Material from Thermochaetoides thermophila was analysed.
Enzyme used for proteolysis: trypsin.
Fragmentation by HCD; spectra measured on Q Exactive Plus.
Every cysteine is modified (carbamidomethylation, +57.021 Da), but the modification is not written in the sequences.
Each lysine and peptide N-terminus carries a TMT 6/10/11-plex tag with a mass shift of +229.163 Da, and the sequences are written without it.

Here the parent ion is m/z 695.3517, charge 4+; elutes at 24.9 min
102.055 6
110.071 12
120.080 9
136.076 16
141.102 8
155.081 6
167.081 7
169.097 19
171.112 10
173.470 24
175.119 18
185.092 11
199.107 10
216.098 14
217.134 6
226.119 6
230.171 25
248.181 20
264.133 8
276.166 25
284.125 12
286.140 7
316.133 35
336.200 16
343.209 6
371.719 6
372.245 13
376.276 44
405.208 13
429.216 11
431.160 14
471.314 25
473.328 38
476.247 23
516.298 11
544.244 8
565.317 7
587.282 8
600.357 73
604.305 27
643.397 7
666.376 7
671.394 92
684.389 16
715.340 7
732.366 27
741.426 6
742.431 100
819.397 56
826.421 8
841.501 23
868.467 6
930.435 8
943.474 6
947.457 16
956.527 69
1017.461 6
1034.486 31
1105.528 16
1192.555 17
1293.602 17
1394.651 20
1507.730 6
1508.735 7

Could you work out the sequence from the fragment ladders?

The precursor, m/z 695.3517 with charge state 4+, has neutral mass 2777.378 Da.

The y ladder begins at 19.018 (water plus a proton) and is read from the C-terminus:
y1 175.119: +156.101 = R
y2 276.166: +101.047 = T
y3 405.208: +129.042 = E
y4 476.247: +71.039 = A
y5 604.305: +128.058 = Q
y6 732.366: +128.061 = Q
y7 819.397: +87.031 = S
y8 947.457: +128.060 = Q
y9 1034.486: +87.029 = S
y10 1105.528: +71.042 = A
y11 1192.555: +87.027 = S
y12 1293.602: +101.047 = T
y13 1394.651: +101.049 = T
y14 1507.730: +113.079 = L/I
From the last y ion up to MH+: 1270.65 = a stretch that the mass alone does not identify

Take a proton (1.007) as the start and read the b series from the N-terminus:
b2 372.245: +371.238 = maybe A + A, after taking off the terminal +229.16
b3 471.314: +99.069 = V
b4 600.357: +129.043 = E
b5 671.394: +71.037 = A
b6 742.431: +71.037 = A
b7 841.501: +99.070 = V
b8 956.527: +115.026 = D

The complement of y 1507.730 lies 315.14 from b 956.527: a gap that fits E + W (order open)

Combined: (371.238 Da)VEAAVD(315.14 Da)LTTSASQSQQAETR. These steps give only the mass of each gap. L is written for L/I.

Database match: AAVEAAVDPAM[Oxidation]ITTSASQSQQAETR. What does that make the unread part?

371.238 = [TMT6plex]-AA (calculated 371.237)
315.14 = PAM[Oxidation] (calculated 315.125)
Peptide mass: 2777.370 Da (calculated).

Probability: 99%
Peaks accounted for:
- 175.119: y1
- 276.166: y2
- 405.208: y3
- 476.247: y4
- 604.305: y5
- 732.366: y6
- 819.397: y7
- 947.457: y8
- 1034.486: y9
- 1105.528: y10
- 1192.555: y11
- 1293.602: y12
- 1394.651: y13
- 1507.730: y14
- 372.245: b2
- 471.314: b3
- 600.357: b4
- 671.394: b5
- 742.431: b6
- 841.501: b7
- 956.527: b8
- 587.282: y5-NH3
- 715.340: y6-NH3
- 930.435: y8-NH3
- 1017.461: y9-NH3
- 643.397: a5
- 141.102: int. PA-CO
- 169.097: int. PA
- 171.112: int. AV
- 216.098: int. SQ
- 284.125: int. DPA
- 286.140: int. AVD
- 316.133: int. PAM[Oxidation]
- 429.216: int. PAM[Oxidation]I
- 431.160: int. DPAM[Oxidation]
- 102.055: imm(E)
- 230.171: cleaved tag
- 1508.735: y14 13C